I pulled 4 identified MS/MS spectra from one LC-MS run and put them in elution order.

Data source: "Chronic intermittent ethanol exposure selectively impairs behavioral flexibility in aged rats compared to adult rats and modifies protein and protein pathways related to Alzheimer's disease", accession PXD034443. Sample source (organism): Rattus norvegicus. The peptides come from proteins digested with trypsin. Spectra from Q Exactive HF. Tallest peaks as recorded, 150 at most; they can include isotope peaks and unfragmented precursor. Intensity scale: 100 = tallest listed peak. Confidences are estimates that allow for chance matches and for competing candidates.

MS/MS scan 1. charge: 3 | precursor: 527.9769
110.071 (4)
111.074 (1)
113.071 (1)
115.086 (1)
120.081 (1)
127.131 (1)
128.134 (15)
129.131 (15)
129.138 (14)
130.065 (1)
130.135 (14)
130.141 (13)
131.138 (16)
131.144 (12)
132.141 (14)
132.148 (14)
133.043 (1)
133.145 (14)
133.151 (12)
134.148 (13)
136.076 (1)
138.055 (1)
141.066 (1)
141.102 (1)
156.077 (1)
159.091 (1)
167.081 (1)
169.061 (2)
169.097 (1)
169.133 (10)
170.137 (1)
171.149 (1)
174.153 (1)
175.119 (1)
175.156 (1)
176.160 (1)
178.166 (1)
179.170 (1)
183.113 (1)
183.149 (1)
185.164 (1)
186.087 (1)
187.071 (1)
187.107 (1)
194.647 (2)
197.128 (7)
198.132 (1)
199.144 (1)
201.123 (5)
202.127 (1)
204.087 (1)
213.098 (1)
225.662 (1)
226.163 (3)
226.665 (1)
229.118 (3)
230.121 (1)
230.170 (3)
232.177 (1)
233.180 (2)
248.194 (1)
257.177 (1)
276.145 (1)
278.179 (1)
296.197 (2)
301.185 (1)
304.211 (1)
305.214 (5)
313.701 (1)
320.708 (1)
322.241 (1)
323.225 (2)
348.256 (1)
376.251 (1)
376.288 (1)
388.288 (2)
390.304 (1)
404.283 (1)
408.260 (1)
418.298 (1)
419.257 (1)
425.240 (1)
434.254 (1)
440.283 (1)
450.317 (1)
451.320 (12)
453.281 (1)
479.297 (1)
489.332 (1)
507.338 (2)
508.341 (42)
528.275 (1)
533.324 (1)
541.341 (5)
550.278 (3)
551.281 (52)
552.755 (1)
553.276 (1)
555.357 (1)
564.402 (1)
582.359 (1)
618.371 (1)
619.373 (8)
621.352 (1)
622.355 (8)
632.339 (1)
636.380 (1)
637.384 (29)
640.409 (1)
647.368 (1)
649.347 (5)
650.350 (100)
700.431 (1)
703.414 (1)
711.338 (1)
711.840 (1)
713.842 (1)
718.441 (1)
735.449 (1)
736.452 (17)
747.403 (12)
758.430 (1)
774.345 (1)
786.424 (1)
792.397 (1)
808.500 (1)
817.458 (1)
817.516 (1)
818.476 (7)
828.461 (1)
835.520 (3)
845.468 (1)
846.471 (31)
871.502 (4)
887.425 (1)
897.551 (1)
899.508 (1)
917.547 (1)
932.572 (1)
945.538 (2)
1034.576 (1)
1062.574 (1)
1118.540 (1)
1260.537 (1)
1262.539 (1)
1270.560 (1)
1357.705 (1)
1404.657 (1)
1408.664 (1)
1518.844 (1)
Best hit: (tmtpro)-MDVPVVEGK(tmtpro) - 0.99
Assigned peaks:
127.131 → reporter
128.134 → reporter
129.131 → reporter
129.138 → reporter
130.135 → reporter
130.141 → reporter
131.138 → reporter
131.144 → reporter
132.141 → reporter
132.148 → reporter
133.145 → reporter
133.151 → reporter
134.148 → reporter
169.061 → internal EG-H2O
169.133 → internal VP-CO
170.137 → internal VP-CO 13C
171.149 → internal VV-CO
187.071 → internal EG
197.128 → internal VP
198.132 → internal VP 13C
199.144 → internal VV
201.123 → internal VE-CO
202.127 → internal VE-CO 13C
226.163 → y1++
226.665 → y1++ 13C
229.118 → internal VE
230.121 → internal VE 13C
296.197 → internal VPV
305.214 → tag ion
408.260 → a1+
425.240 → internal PVVE
451.320 → y1+
508.341 → y2+
551.281 → b2+
619.373 → y3-H2O+
622.355 → a3+
632.339 → b3-H2O+
637.384 → y3+
650.350 → b3+
718.441 → y4-H2O+
736.452 → y4+
747.403 → b4+
817.516 → y5-H2O+
818.476 → a5+
828.461 → b5-H2O+
835.520 → y5+
846.471 → b5+
917.547 → a6+
932.572 → y6+
945.538 → b6+

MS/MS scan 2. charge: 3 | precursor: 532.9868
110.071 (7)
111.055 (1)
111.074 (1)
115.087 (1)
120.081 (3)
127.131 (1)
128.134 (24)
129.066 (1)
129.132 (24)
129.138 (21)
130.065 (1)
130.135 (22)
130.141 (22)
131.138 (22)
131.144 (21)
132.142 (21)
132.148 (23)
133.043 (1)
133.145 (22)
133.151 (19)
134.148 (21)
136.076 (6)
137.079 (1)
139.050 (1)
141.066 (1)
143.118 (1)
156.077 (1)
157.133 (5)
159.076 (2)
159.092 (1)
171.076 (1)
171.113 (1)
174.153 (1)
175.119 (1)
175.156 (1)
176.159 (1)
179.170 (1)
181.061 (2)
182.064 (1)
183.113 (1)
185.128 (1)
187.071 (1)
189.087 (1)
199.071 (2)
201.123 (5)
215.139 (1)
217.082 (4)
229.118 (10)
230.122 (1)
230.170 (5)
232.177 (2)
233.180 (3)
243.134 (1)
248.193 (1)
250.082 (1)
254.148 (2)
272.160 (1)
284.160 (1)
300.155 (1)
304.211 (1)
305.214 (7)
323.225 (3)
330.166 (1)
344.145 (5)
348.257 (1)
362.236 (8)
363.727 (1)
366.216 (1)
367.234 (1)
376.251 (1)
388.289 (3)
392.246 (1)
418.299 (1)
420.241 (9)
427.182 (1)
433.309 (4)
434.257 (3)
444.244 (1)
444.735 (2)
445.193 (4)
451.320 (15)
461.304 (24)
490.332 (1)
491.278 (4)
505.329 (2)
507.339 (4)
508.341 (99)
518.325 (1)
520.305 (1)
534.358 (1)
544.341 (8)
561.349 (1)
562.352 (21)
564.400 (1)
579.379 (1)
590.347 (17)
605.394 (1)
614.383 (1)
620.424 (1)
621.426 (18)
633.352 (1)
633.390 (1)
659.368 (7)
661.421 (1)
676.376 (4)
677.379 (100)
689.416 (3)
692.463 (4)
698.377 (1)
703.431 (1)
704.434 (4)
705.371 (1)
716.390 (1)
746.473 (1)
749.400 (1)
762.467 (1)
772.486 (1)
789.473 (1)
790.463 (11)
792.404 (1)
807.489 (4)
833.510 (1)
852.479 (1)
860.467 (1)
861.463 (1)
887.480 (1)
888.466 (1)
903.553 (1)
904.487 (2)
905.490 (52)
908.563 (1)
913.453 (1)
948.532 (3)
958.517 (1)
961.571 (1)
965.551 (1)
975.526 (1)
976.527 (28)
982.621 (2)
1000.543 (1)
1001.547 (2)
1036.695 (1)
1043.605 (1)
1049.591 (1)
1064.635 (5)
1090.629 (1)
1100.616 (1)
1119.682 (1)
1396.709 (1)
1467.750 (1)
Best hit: (tmtpro)-GVTDLDAIGK(tmtpro) - 0.99
Assigned peaks:
127.131 → reporter
128.134 → reporter
129.132 → reporter
129.138 → reporter
130.135 → reporter
130.141 → reporter
131.138 → reporter
131.144 → reporter
132.142 → reporter
132.148 → reporter
133.145 → reporter
133.151 → reporter
134.148 → reporter
143.118 → internal IG-CO
157.133 → internal AI-CO
159.076 → internal DA-CO
171.113 → internal IG
183.113 → internal VT-H2O
185.128 → internal AI
187.071 → internal DA
189.087 → internal TD-CO
199.071 → internal TD-H2O
201.123 → internal VT
217.082 → internal TD
229.118 → internal DL
230.122 → internal DL 13C
300.155 → internal LDA
305.214 → tag ion
330.166 → internal TDL
344.145 → internal DLD
362.236 → b1+
433.309 → a2+
445.193 → internal TDLD
451.320 → y1+
461.304 → b2+
490.332 → y2-H2O+
508.341 → y2+
544.341 → b3-H2O+
562.352 → b3+
621.426 → y3+
659.368 → b4-H2O+
677.379 → b4+
692.463 → y4+
762.467 → a5+
789.473 → y5-H2O+
790.463 → b5+
807.489 → y5+
887.480 → b6-H2O+
903.553 → y6-NH3+
905.490 → b6+
948.532 → a7+
958.517 → b7-H2O+
976.527 → b7+

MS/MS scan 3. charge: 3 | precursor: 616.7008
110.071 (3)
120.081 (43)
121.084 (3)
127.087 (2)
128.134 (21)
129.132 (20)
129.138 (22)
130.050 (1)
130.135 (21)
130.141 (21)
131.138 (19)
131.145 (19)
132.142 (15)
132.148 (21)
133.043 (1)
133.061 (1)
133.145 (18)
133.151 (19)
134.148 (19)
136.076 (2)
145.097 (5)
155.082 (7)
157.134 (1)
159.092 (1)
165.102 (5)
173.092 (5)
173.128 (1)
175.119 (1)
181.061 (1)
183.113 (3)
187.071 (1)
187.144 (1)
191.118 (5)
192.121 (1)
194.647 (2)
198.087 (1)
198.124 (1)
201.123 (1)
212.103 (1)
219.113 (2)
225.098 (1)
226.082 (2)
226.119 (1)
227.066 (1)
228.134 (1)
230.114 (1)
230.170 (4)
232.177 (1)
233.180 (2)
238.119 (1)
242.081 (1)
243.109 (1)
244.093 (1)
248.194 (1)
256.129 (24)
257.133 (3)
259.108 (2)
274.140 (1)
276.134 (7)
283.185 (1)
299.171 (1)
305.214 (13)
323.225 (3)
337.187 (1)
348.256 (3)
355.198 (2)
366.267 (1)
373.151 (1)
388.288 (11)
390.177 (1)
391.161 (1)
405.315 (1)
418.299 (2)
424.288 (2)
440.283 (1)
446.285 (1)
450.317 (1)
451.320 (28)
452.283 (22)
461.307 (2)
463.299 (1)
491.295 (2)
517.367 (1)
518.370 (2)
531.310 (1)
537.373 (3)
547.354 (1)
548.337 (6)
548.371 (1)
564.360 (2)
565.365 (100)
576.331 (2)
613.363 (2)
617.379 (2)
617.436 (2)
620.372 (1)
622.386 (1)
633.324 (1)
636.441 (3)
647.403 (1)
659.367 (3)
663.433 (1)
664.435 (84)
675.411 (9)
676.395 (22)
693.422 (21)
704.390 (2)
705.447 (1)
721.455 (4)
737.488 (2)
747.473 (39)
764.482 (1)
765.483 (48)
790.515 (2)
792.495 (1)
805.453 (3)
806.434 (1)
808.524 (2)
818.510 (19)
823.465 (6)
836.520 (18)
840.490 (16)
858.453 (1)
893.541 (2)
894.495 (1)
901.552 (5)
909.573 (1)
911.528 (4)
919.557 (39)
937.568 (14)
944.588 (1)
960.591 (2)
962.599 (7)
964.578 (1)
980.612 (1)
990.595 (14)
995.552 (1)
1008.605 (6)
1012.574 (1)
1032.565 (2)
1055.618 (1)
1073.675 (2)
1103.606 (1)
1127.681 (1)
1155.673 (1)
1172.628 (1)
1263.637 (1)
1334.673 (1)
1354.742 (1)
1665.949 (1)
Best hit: (tmtpro)-FIVTATAFQNK(tmtpro) - 0.99
Assigned peaks:
120.081 → immonium F
121.084 → immonium F 13C
128.134 → reporter
129.132 → reporter
129.138 → reporter
130.135 → reporter
130.141 → reporter
131.138 → reporter
131.145 → reporter
132.142 → reporter
132.148 → reporter
133.145 → reporter
133.151 → reporter
134.148 → reporter
145.097 → internal TA-CO
155.082 → internal TA-H2O
173.092 → internal TA
173.128 → internal VT-CO
183.113 → internal VT-H2O
191.118 → internal AF-CO
192.121 → internal AF-CO 13C
201.123 → internal VT
219.113 → internal AF
243.109 → internal QN
256.129 → internal TAT-H2O
257.133 → internal TAT-H2O 13C
274.140 → internal TAT
276.134 → internal FQ
283.185 → y2++
305.214 → tag ion
390.177 → internal FQN
424.288 → a1+
451.320 → y1+
452.283 → b1+
537.373 → a2+
547.354 → b2-H2O+
548.337 → y2-NH3+
565.365 → b2+
636.441 → a3+
664.435 → b3+
675.411 → y3-H2O+
676.395 → y3-NH3+
693.422 → y3+
737.488 → a4+
747.473 → b4-H2O+
765.483 → b4+
808.524 → a5+
818.510 → b5-H2O+
823.465 → y4-NH3+
836.520 → b5+
840.490 → y4+
894.495 → y5-NH3+
909.573 → a6+
911.528 → y5+
919.557 → b6-H2O+
937.568 → b6+
980.612 → a7+
990.595 → b7-H2O+
995.552 → y6-NH3+
1008.605 → b7+
1012.574 → y6+
1127.681 → a8+
1155.673 → b8+

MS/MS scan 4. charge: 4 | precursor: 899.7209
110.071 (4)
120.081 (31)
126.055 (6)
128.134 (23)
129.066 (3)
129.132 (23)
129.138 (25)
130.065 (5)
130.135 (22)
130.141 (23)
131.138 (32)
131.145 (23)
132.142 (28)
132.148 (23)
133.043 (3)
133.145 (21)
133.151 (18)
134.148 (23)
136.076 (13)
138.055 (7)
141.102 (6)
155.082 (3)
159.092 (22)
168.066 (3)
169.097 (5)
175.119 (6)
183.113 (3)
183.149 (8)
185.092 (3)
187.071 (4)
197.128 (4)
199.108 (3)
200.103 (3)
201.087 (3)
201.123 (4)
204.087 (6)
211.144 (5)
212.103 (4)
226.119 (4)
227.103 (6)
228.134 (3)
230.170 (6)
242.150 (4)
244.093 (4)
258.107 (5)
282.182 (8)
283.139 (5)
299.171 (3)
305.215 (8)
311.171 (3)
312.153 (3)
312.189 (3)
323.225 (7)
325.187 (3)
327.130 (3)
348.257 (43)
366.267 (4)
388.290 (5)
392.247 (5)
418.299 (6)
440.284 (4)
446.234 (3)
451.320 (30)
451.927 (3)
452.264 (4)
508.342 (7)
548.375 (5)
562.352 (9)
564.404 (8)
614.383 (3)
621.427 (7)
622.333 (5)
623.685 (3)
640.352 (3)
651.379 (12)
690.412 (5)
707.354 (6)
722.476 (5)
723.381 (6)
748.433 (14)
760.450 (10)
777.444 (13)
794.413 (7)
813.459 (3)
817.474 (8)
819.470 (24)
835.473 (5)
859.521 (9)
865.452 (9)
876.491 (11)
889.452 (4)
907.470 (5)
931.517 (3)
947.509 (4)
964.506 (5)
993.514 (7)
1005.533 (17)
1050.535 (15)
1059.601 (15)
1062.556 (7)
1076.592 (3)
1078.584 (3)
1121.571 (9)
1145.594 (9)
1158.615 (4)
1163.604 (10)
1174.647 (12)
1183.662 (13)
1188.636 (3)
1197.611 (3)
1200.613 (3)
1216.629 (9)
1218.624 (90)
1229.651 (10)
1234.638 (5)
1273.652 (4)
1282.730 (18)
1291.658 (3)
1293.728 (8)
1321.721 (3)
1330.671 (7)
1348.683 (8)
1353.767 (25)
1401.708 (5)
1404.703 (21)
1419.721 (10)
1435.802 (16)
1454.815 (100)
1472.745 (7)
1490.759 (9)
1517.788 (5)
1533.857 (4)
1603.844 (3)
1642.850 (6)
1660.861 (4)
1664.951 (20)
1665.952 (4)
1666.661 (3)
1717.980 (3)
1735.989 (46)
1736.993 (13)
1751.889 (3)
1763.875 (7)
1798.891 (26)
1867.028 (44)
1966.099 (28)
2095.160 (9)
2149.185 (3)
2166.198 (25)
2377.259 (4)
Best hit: (tmtpro)-LGSWAGEGTAGGAALGALSFLWPAGGAAATGGLGYR - 0.99
Assigned peaks:
120.081 → immonium F
128.134 → reporter
129.132 → reporter
129.138 → reporter
130.135 → reporter
130.141 → reporter
131.138 → reporter
131.145 → reporter
132.142 → reporter
132.148 → reporter
133.145 → reporter
133.151 → reporter
134.148 → reporter
136.076 → immonium Y
159.092 → immonium W
175.119 → y1+
200.103 → internal GAA
226.119 → internal PAG
228.134 → internal GGL
242.150 → internal ALG
244.093 → internal GEG
258.107 → internal AGE
283.139 → internal PAGG
305.215 → tag ion
418.299 → b1+
562.352 → b3+
622.333 → y6+
723.381 → y7+
748.433 → b4+
794.413 → y8+
819.470 → b5+
865.452 → y9+
876.491 → b6+
993.514 → y11+
1005.533 → b7+
1050.535 → y12+
1062.556 → b8+
1121.571 → y13+
1145.594 → b9-H2O+
1163.604 → b9+
1200.613 → y14-H2O+
1216.629 → b10-H2O+
1218.624 → y14+
1234.638 → b10+
1273.652 → b11-H2O+
1291.658 → b11+
1330.671 → b12-H2O+
1348.683 → b12+
1401.708 → b13-H2O+
1404.703 → y15+
1419.721 → b13+
1472.745 → b14-H2O+
1490.759 → b14+
1517.788 → y16+
1603.844 → b15+
1642.850 → b16-H2O+
1660.861 → b16+
1751.889 → y18+